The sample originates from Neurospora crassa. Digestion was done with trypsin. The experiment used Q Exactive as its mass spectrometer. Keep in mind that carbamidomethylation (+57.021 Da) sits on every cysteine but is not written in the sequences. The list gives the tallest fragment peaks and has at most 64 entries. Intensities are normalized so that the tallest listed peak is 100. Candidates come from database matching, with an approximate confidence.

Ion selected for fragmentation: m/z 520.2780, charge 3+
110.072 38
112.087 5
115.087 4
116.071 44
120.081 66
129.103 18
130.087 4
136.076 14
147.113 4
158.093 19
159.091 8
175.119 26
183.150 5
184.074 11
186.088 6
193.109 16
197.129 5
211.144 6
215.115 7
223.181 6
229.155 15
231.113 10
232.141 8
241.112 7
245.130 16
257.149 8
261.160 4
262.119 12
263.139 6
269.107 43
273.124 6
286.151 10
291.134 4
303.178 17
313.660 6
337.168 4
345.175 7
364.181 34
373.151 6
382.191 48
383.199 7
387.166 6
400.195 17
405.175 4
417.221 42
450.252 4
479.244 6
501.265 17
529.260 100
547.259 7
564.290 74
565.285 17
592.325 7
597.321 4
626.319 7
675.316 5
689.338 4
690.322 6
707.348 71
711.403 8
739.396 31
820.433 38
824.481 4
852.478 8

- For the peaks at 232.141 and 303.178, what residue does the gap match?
  Spacing 71.037 -> alanine (A), residue mass 71.037.

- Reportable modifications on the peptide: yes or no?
  Yes, the following: methylation on E8.

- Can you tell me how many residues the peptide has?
  Length: 13 residues.

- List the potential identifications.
  1) HMIFPLLE[Methyl]FNAGR | probable, 90%

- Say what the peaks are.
  175.119 = y1, 232.141 = y2, 303.178 = y3, 417.221 = y4, 564.290 = y5, 707.348 = y6, 820.433 = y7, 269.107 = b2, 382.191 = b3, 529.260 = b4, 626.319 = b5, 313.660 = b5²⁺, 739.396 = b6, 852.478 = b7, 158.093 = y1-NH3, 215.115 = y2-NH3, 286.151 = y3-NH3, 400.195 = y4-NH3, 547.259 = y5-NH3, 689.338 = y6-H2O, 690.322 = y6-NH3, 345.175 = y6-H2O²⁺, 364.181 = b3-H2O, 241.112 = a2, 501.265 = a4, 711.403 = a6, 824.481 = a7, 183.150 = int. PL-CO, 186.088 = int. NA, 211.144 = int. PL, 229.155 = int. LE[Methyl]-CO, 245.130 = int. MI, 257.149 = int. LE[Methyl], 261.160 = int. IF, 262.119 = int. FN, 263.139 = int. E[Methyl]F-CO, 273.124 = int. E[Methyl]F-H2O, 291.134 = int. E[Methyl]F, 387.166 = int. E[Methyl]FN-H2O, 405.175 = int. E[Methyl]FN, 110.072 = imm. H, 112.087 = imm. R-NH3, 120.081 = imm. F

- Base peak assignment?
  That's b4 at m/z 529.260, in other words the first 4 residues (HMIF), charge 1+.

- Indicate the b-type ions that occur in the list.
  b2, b3, b4, b5, b6 and b7.

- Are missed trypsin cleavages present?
  Count: 0.

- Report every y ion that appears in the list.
  y1, y2, y3, y4, y5, y6 and y7.